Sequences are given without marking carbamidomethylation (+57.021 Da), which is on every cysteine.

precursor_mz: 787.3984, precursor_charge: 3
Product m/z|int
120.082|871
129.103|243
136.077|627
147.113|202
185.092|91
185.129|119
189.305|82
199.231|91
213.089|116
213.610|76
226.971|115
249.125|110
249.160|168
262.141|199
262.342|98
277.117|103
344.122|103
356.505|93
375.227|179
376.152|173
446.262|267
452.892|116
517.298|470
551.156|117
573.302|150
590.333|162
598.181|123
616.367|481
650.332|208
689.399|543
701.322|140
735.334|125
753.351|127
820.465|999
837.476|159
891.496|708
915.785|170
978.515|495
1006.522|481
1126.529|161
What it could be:
1) KYNALVMSAFNNDAGFVAALDK picked at isotope +1 - 0.85
Modified residues: none; Calculated mass: 2358.1678 Da; Intensity explained: 73%; Cleavages seen: 12 of 21; Source protein: Cullin-1 (CUL1, Q13616)
Fragment ions: 820.47 = y8+, 120.08 = F immonium, 891.50 = y9+, 136.08 = Y immonium, 689.40 = b6+, 978.52 = b9+, 1006.52 = y10+, 616.37 = y6+, 517.30 = y5+, 446.26 = y4+, 129.10 = y1-H2O+, 147.11 = y1+, 262.14 = y2+, 375.23 = y3+, 590.33 = b5+, 573.30 = b5-NH3+, 185.13 = internal-AL, 344.12 = internal-NND

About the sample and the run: The sample comes from Homo sapiens. The proteins underwent trypsin digestion. The technique used to fragment the peptides was HCD.